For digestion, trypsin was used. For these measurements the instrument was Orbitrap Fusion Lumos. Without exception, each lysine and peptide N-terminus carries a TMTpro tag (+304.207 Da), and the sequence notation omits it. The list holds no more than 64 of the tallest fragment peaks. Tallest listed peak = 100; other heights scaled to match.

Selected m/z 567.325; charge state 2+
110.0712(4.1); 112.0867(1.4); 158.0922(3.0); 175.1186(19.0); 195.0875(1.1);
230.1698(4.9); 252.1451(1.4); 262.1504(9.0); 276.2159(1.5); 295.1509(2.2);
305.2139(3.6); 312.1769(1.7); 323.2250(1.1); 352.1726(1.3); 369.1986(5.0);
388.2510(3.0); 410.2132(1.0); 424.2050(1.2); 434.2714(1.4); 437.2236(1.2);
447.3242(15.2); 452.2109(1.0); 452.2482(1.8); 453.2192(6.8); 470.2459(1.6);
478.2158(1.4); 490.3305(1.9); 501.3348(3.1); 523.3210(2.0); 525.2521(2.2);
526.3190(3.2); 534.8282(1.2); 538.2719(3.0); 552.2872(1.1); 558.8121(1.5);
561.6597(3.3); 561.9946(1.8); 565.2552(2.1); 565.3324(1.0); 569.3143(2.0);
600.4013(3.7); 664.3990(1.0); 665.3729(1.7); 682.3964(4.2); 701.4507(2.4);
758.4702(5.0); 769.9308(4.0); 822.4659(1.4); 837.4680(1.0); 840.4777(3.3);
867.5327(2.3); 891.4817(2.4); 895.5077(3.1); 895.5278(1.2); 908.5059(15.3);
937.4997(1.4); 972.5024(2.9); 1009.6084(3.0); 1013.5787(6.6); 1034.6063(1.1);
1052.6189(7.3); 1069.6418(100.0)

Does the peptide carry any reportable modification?
Yes. Mods: oxidation on M1.

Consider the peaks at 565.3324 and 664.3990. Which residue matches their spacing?
Subtraction gives 99.0666, which matches the residue mass of valine (V) (99.0684).

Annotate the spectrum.
175.1186	y1 +R
312.1769	y2 +H
369.1986	y3 +G
470.2459	y4 +T
569.3143	y5 +V
682.3964	y6 +I
452.2482	b1 +M[Oxidation]
565.3324	b2 +I
664.3990	b3 +V
822.4659	b5 +TG
158.0922	y1-17
295.1509	y2-17
352.1726	y3-17
453.2192	y4-17
552.2872	y5-17
665.3729	y6-17
501.3348	b2-64
600.4013	b3-64
701.4507	b4-64
758.4702	b5-64
895.5278	b6-64
558.8121	p-17^2+
110.0712	immonium H
112.0867	immonium R-17
305.2139	whole tag

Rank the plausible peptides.
M[Oxidation]IVTGHR 0.99

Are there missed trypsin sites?
No.